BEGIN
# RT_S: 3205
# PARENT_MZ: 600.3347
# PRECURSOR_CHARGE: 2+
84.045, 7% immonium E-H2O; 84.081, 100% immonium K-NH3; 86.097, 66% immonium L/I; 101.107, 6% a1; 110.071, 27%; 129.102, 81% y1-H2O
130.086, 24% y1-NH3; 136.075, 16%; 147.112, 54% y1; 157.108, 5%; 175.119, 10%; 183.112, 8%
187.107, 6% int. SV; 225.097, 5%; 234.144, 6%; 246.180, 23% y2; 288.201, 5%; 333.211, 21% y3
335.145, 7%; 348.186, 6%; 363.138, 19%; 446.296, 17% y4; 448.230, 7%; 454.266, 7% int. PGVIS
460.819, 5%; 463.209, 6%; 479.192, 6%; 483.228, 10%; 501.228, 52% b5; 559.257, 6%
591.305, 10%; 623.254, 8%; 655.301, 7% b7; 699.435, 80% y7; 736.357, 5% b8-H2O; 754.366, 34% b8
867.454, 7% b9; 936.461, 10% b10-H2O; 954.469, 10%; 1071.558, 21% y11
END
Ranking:
* KGEADPGVISVK (99%)
Chemical formula: C52H90N14O18
Monoisotopic mass: 1198.6558 Da
Precursor mass error: -0.8 ppm
Matched intensity: 77%
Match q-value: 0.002
Taxon: Saccharomyces cerevisiae
Measured neutral mass: 1198.655 Da
Order not shown by the fragments: G2-D5, P6-G7

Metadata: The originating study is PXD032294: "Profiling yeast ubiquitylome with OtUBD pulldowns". The sample material stems from Saccharomyces cerevisiae. Experimental condition: material: whole cell lysate, affinity pulldown eluate; medium: YPD; time: mid-exponential phase. The peptides come from proteins digested with trypsin. MS instrument: Q Exactive.